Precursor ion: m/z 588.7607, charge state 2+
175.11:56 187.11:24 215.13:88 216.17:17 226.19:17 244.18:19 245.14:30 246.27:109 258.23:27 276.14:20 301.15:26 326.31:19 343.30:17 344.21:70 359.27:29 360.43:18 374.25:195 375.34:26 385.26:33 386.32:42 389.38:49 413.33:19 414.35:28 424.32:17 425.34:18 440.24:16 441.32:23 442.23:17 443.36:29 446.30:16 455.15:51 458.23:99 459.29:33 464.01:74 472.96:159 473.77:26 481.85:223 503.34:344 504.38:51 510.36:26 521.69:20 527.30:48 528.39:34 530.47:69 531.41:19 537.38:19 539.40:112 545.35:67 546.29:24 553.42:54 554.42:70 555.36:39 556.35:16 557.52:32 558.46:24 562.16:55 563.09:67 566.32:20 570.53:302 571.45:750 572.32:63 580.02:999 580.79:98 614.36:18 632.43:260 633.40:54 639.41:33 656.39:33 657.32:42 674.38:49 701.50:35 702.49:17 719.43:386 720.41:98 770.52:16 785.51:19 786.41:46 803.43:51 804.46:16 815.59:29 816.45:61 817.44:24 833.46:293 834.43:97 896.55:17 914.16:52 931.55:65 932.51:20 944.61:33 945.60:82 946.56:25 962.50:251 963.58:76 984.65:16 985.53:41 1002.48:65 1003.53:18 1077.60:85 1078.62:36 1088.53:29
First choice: VDENSEEQAR
Match confidence: very strong
Alternative assignments: none found
PTMs: none | Share of listed intensity explained: 63% | Neutral mass: 1175.507 Da
Annotation: 175.11 (y(1)); 187.11 (a(2)); 215.13 (b(2)); 246.27 (y(2)); 344.21 (b(3)); 374.25 (y(3)); 375.34 (y(3) isotope); 441.32 (b(4)-NH3); 458.23 (b(4)); 459.29 (b(4) isotope); 472.96 (y(8)-H2O^2+); 481.85 (y(8)^2+); 503.34 (y(4)); 504.38 (y(4) isotope); 527.30 (b(5)-H2O); 539.40 (y(9)^2+); 545.35 (b(5)); 546.29 (b(5) isotope); 580.02 (parent-H2O^2+); 632.43 (y(5)); 633.40 (y(5) isotope); 656.39 (b(6)-H2O); 657.32 (b(6)-NH3); 674.38 (b(6)); 719.43 (y(6)); 720.41 (y(6) isotope); 786.41 (b(7)-NH3); 803.43 (b(7)); 804.46 (b(7) isotope); 816.45 (y(7)-NH3); 817.44 (y(7)-NH3 isotope); 833.46 (y(7)); 834.43 (y(7) isotope); 931.55 (b(8)); 932.51 (b(8) isotope); 962.50 (y(8)); 963.58 (y(8) isotope); 985.53 (b(9)-NH3); 1002.48 (b(9)); 1003.53 (b(9) isotope); 1077.60 (y(9)); 1078.62 (y(9) isotope)

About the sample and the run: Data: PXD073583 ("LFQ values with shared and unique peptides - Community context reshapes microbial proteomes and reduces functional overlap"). Sample details: medium: YCFA medium. Peptides were produced with trypsin as the protease. Spectra were acquired by CID fragmentation. Fragment masses are of low resolution, good to about 0.5 m/z.